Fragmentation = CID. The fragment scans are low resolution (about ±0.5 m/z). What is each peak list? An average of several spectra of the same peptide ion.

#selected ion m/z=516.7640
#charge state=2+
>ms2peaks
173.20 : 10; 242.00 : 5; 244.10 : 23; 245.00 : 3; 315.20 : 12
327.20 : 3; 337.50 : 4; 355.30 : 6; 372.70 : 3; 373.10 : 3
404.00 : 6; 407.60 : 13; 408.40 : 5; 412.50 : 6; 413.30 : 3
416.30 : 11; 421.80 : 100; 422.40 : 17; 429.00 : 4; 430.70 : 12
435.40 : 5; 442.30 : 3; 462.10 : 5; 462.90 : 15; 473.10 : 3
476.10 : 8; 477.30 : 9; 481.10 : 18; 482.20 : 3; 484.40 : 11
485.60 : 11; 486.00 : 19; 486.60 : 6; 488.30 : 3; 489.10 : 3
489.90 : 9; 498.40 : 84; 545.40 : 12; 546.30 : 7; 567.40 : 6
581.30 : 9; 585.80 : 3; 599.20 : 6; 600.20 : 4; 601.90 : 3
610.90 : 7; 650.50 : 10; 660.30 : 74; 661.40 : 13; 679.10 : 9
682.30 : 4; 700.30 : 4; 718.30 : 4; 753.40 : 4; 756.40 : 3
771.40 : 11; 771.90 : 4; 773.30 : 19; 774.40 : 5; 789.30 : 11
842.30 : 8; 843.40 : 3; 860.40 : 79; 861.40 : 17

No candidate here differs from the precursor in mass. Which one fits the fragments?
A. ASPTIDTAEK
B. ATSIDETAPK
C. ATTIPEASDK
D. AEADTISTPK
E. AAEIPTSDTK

Best fit: B
Matches among the b and y ions: 1 for A, 14 for B, 6 for C, 6 for D and 2 for E.

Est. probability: 0.99
Assignments:
ion	m/z
y8-18^2	421.80
y8	860.40
y6	660.30
y2	244.10
y7	773.30
y8 iso1	861.40
y6 iso1	661.40
y5	545.40
y3	315.20
y8^2	430.70
b8	789.30
y4	416.30
b8-18	771.40
b2	173.20
b4-18	355.30
b6-18	599.20
b3-18	242.00
y7 iso1	774.40
b7	718.30
b7-18	700.30
b5	488.30
b4	373.10
y7-17	756.40